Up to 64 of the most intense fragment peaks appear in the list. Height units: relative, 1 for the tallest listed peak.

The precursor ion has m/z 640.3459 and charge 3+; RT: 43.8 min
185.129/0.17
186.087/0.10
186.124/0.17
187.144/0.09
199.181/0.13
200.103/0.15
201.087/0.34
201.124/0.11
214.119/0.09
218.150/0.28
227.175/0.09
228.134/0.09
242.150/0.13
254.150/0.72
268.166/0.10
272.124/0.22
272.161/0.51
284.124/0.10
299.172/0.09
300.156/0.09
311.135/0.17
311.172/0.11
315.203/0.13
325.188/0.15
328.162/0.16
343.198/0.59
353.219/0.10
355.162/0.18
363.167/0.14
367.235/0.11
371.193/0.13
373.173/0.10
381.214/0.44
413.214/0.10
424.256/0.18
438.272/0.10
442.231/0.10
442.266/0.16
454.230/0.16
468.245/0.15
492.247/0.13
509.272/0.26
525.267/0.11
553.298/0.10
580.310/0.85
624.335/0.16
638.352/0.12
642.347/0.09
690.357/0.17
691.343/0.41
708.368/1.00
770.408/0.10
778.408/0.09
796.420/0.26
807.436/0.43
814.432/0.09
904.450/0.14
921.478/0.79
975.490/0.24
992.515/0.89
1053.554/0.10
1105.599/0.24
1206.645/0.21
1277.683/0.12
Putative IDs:
#1 ASIAVAEATLANVQAQYAK	99%
Precursor mass error: -0.1 ppm; Share of listed intensity explained: 83%; Bond coverage: 14 of 18; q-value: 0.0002; Observed mass: 1918.016 Da; Order not shown by the fragments: A1-I3, A6-E7, A18-K19
Assigned peaks:
185.129/0.17 [int(IA)]
186.087/0.10 [int(AN)]
186.124/0.17 [int(NV-CO)]
187.144/0.09 [unassigned]
199.181/0.13 [unassigned]
200.103/0.15 [int(QA)]
201.087/0.34 [int(AE)]
201.124/0.11 [y2-NH3]
214.119/0.09 [int(NV)]
218.150/0.28 [y2]
227.175/0.09 [unassigned]
228.134/0.09 [int(VQ)]
242.150/0.13 [int(AVA)]
254.150/0.72 [b3-H2O]
268.166/0.10 [unassigned]
272.124/0.22 [int(AEA)]
272.161/0.51 [b3]
284.124/0.10 [unassigned]
299.172/0.09 [int(LAN)]
300.156/0.09 [int(VAE)]
311.135/0.17 [unassigned]
311.172/0.11 [unassigned]
315.203/0.13 [a4]
325.188/0.15 [b4-H2O]
328.162/0.16 [int(QAQ)]
343.198/0.59 [b4]
353.219/0.10 [unassigned]
355.162/0.18 [unassigned]
363.167/0.14 [int(AQY)]
367.235/0.11 [unassigned]
371.193/0.13 [int(AVAE)]
373.173/0.10 [int(AEAT)]
381.214/0.44 [y3]
413.214/0.10 [int(ANVQ)]
424.256/0.18 [b5-H2O]
438.272/0.10 [unassigned]
442.231/0.10 [unassigned]
442.266/0.16 [b5]
454.230/0.16 [unassigned]
468.245/0.15 [unassigned]
492.247/0.13 [y4-NH3]
509.272/0.26 [y4]
525.267/0.11 [unassigned]
553.298/0.10 [y10++]
580.310/0.85 [y5]
624.335/0.16 [b7-H2O]
638.352/0.12 [unassigned]
642.347/0.09 [b7]
690.357/0.17 [unassigned]
691.343/0.41 [y6-NH3]
708.368/1.00 [y6]
770.408/0.10 [unassigned]
778.408/0.09 [unassigned]
796.420/0.26 [b9-H2O]
807.436/0.43 [y7]
814.432/0.09 [b9]
904.450/0.14 [y8-NH3]
921.478/0.79 [y8]
975.490/0.24 [y9-NH3]
992.515/0.89 [y9]
1053.554/0.10 [unassigned]
1105.599/0.24 [y10]
1206.645/0.21 [y11]
1277.683/0.12 [y12]

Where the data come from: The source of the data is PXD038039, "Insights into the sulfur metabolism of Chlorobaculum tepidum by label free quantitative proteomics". Species: Chlorobaculum tepidum TLS. Digested with trypsin. Fragmentation method: HCD.